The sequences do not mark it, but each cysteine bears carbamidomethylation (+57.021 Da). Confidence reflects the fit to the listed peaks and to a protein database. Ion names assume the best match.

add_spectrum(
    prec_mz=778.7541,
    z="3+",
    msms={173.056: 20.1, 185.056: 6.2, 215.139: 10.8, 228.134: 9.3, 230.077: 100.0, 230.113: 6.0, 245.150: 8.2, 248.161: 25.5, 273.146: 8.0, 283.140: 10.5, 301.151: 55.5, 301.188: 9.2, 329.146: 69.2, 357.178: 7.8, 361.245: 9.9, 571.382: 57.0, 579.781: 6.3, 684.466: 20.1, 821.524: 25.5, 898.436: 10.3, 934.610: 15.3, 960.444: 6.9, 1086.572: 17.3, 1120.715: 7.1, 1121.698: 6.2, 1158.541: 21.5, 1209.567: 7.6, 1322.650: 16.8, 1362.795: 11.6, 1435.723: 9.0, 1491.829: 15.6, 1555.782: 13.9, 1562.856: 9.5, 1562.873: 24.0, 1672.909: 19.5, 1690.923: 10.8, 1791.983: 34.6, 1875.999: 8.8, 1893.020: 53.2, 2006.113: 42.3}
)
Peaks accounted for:
- 173.056: b2
- 215.139: internal IT
- 230.077: b3
- 230.113: internal TQ
- 248.161: y2
- 301.151: a4
- 329.146: b4
- 361.245: y3
- 571.382: y5
- 684.466: y6
- 821.524: y7
- 934.610: y8
- 1362.795: y11
- 1491.829: y12
- 1562.873: y13
- 1672.909: y14-H2O
- 1690.923: y14
- 1791.983: y15
- 1875.999: y16-NH3
- 1893.020: y16
- 2006.113: y17
Proposed sequence: DGGVITTQAENQWLHLPLITK
Confidence: 0.99
Formula: C105H168N28O32; Monoisotopic mass: 2333.2379 Da; Precursor error: +1.1 ppm; Matched intensity: 77%; Bonds covered: 15 of 20; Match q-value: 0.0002; Source protein: PABS domain-containing protein (BJF96_g7138, A0A444S2T1); Taxon: Verticillium dahliae; Observed mass: 2333.240 Da

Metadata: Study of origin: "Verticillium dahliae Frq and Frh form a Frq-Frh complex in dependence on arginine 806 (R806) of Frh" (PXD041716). Taxon: Verticillium dahliae JR2. The study tests whether the clock proteins Frq and Frh of the plant pathogenic fungus Verticillium dahliae form a complex, and whether this depends on arginine 806 of Frh. GFP pull-downs from strains expressing Frh-GFP or Frh(R806H)-GFP were compared with a wild-type control carrying free GFP, in three biological replicates. Conditions of this sample: strain: JR2; material: mycelium; medium: simulated xylem medium; time: 2 days; extract: GFP pull-down eluate. Enzymatic digestion was performed using trypsin. Instrument used: Q Exactive HF. These are deconvoluted peaks, so an ion of higher charge, the precursor included, can appear at its 1+ m/z.